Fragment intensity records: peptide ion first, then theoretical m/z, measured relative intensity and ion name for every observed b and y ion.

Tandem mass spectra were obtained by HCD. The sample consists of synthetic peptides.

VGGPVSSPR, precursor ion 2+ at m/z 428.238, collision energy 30
(157.097,174) (b2+)
(175.119,102) (y1+)
(214.119,79) (b3+)
(272.172,79) (y2+)
(311.171,62) (b4+)
(321.682,667) (y6++)
(350.193,184) (y7++)
(359.204,178) (y3+)
(378.704,17) (y8++)
(446.236,877) (y4+)
(497.272,15) (b6+)
(545.304,342) (y5+)
(642.357,188) (y6+)
(699.378,249) (y7+)
(756.400,999) (y8+)

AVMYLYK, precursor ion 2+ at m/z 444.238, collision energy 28
(147.113,57) (y1+)
(171.113,320) (b2+)
(293.665,1) (y4++)
(302.153,23) (b3+)
(310.176,257) (y2+)
(359.186,40) (y5++)
(408.720,17) (y6++)
(423.260,149) (y3+)
(465.217,6) (b4+)
(578.301,3) (b5+)
(586.324,264) (y4+)
(717.364,999) (y5+)
(741.364,2) (b6+)
(816.432,68) (y6+)

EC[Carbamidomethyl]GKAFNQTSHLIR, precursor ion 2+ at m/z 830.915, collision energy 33
(175.119,349) (y1+)
(288.203,84) (y2+)
(290.081,147) (b2+)
(347.102,66) (b3+)
(401.287,89) (y3+)
(538.346,120) (y4+)
(546.234,103) (b5+)
(625.378,209) (y5+)
(657.867,106) (y11++)
(686.378,280) (y12++)
(726.426,173) (y6+)
(766.394,195) (y13++)
(854.484,247) (y7+)
(968.527,478) (y8+)
(1115.596,843) (y9+)
(1186.633,999) (y10+)
(1371.749,146) (y12+)

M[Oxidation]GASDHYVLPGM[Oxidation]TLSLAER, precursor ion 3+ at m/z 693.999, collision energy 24
(175.119,23) (y1+)
(205.064,22) (b2+)
(276.101,11) (b3+)
(304.162,18) (y2+)
(344.703,4) (y6++)
(375.199,45) (y3+)
(389.645,50) (b7++)
(395.227,5) (y7++)
(439.179,126) (b8++)
(468.745,27) (y8++)
(488.283,44) (y4+)
(495.721,101) (b9++)
(544.247,23) (b10++)
(545.782,999) (y10++)
(572.758,45) (b11++)
(575.315,234) (y5+)
(602.324,102) (y11++)
(615.219,16) (b6+)
(646.276,47) (b12++)
(688.399,66) (y6+)
(696.800,51) (b13++)
(753.342,7) (b14++)
(778.282,30) (b7+)
(789.446,128) (y7+)
(796.858,9) (b15++)
(877.351,160) (b8+)
(902.949,9) (y16++)
(936.482,26) (y8+)
(966.978,7) (y18++)
(990.435,499) (b9+)
(993.503,60) (y9+)
(1090.556,150) (y10+)
(1144.509,19) (b11+)
(1203.640,12) (y11+)
(1291.545,9) (b12+)

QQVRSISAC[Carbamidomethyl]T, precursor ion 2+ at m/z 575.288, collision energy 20
(120.066,103) (y1+)
(257.124,125) (b2+)
(280.096,999) (y2+)
(351.133,168) (y3+)
(356.193,33) (b3+)
(435.743,110) (b8++)
(438.165,249) (y4+)
(511.258,20) (y9++)
(515.759,536) (b9++)
(551.249,69) (y5+)
(599.326,33) (b5+)
(638.281,51) (y6+)
(712.410,169) (b6+)
(794.383,173) (y7+)
(799.442,152) (b7+)
(870.479,464) (b8+)
(893.451,217) (y8+)
(1030.510,47) (b9+)